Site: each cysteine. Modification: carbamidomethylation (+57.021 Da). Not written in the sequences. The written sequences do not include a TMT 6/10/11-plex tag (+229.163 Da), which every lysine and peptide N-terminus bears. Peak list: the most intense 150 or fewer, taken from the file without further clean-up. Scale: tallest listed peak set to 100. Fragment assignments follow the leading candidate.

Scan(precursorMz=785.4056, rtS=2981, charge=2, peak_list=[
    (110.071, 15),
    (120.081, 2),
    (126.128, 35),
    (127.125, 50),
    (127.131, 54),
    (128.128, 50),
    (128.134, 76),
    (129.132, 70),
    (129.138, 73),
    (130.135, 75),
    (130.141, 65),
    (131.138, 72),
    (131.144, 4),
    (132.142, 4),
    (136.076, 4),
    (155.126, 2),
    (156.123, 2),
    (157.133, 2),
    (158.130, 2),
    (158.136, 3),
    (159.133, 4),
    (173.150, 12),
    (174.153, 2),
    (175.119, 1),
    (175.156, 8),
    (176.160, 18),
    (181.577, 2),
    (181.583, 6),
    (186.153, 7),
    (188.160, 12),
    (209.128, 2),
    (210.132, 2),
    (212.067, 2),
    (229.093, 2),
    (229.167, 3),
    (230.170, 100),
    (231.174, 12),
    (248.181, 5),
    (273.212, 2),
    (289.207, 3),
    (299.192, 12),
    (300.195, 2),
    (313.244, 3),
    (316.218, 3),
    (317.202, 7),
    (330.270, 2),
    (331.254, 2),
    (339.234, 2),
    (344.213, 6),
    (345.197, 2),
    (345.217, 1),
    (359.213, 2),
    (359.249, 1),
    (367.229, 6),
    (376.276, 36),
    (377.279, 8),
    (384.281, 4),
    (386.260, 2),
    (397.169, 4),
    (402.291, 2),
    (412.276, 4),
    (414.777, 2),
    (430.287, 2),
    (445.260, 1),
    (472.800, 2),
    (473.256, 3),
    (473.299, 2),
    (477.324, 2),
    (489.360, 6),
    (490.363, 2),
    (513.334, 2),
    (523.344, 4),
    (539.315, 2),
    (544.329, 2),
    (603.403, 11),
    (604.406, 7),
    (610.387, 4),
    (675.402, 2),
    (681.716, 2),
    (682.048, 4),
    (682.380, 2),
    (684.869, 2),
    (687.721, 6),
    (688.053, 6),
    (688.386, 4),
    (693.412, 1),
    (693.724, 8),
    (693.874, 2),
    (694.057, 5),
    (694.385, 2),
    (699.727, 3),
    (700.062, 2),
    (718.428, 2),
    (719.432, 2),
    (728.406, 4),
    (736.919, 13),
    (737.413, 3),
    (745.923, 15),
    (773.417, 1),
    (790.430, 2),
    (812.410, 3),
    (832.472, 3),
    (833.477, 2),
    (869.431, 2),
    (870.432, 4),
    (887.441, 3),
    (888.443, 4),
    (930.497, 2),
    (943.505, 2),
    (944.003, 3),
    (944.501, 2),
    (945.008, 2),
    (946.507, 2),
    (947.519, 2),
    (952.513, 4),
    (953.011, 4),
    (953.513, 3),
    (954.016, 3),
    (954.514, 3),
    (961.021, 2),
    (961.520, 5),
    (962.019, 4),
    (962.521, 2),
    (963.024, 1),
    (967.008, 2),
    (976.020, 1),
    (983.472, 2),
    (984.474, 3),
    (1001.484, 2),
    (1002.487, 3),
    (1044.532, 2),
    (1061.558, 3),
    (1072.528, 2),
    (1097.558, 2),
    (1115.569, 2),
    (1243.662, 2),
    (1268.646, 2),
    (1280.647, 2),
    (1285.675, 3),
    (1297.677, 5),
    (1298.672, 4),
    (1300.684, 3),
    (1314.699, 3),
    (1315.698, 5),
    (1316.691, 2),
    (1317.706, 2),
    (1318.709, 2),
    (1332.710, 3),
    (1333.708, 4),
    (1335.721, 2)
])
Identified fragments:
y(1) +K: 376.276
y(2) +I: 489.360
y(3) +N: 603.403
y(4) +D: 718.428
y(5) +N: 832.472
y(6) +N: 946.507
b(1) +S(ph): 397.169
y(1)-NH3: 359.249
b(2)-H3PO4: 412.276
b(6)-H3PO4: 869.431
b(7)-H3PO4: 983.472
intact tag: 230.170
tag reporter: 126.128
tag reporter: 127.125
tag reporter: 127.131
tag reporter: 128.128
tag reporter: 128.134
tag reporter: 129.132
tag reporter: 129.138
tag reporter: 130.135
tag reporter: 130.141
tag reporter: 131.138
tag reporter: 131.144
tag reporter isotope: 132.142
intact tag isotope: 231.174
y(1) isotope: 377.279
y(2) isotope: 490.363
y(3) isotope: 604.406
y(5) isotope: 833.477
y(6) isotope: 947.519
Hits:
1) S(ph)INNNDNIK (0.90)
Modifications: phosphorylation on S1
Calculated mass: 1568.7965 Da
Error: +0.1 ppm
Explained intensity: 67%
Protein: CCR4-NOT transcription complex subunit 4, putative (PF3D7_1235300, Q8I569)
Species: Plasmodium falciparum
Precursor neutral mass: 1568.797 Da
Stretches of unproven order: I2-N3

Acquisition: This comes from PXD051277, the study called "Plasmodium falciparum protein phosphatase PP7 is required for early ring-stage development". The specimen is from Plasmodium falciparum 3D7. Sample conditions: strain: 3D7 DiCre PP7-HA:loxP; material: schizonts (saponin-lysed parasite pellet); medium: RPMI 1640 with Albumax II in human erythrocytes; extract: SMOAC phosphopeptide enrichment, basic reversed-phase fractionation; tmt channels: vehicle (DMSO) vs rapamycin-induced PP7 disruption, 5 each; fraction: fraction 4. The enzyme used for digestion was trypsin. Instrument: Orbitrap Eclipse, HCD.